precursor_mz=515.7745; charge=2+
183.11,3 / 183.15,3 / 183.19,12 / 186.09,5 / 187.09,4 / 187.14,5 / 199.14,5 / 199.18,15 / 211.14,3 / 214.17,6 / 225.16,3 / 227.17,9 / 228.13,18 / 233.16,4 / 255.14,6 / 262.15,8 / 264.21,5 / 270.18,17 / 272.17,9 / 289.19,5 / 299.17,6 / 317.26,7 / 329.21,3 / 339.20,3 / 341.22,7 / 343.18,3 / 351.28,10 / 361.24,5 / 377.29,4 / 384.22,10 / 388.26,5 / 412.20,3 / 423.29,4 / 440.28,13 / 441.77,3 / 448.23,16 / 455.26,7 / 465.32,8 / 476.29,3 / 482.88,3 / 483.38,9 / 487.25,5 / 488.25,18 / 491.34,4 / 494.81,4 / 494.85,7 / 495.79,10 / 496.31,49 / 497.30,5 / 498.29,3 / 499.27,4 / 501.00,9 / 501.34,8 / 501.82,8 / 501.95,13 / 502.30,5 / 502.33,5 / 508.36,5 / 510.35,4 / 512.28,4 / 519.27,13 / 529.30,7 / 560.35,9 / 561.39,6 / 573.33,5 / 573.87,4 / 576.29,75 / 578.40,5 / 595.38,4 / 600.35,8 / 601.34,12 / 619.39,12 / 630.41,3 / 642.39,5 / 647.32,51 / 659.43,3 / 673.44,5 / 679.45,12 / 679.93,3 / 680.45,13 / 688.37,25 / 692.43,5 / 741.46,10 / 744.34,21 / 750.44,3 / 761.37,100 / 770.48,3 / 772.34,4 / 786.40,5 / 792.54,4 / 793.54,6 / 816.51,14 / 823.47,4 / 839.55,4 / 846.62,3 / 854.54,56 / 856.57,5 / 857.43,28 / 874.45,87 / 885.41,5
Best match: [Carbamyl]-ILNAGAWSR (high, 99%)
Modifications: carbamylation on the N-terminus
Chemical formula: C45H71N15O13
Theoretical neutral mass: 1029.5356 Da
Precursor error: -1.1 ppm
Bonds covered: 7 of 8
From protein: Cullin-5 (CUL5, Q93034)
Protein positions: 530-538
Protein's organism: Homo sapiens
Neutral mass: 1029.534 Da
Stretches of unproven order: S8-R9
Matched peaks:
y2	262.15
y3	448.23
y4	519.27
y5	576.29
y6	647.32
y7	761.37
y8	874.45
b2	270.18
b3	384.22
b4	455.26
b5	512.28
y7-NH3	744.34
y8-NH3	857.43
internal LNA	299.17

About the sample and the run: Sample from Homo sapiens. Protein cleavage by trypsin. MS/MS fragmentation: HCD.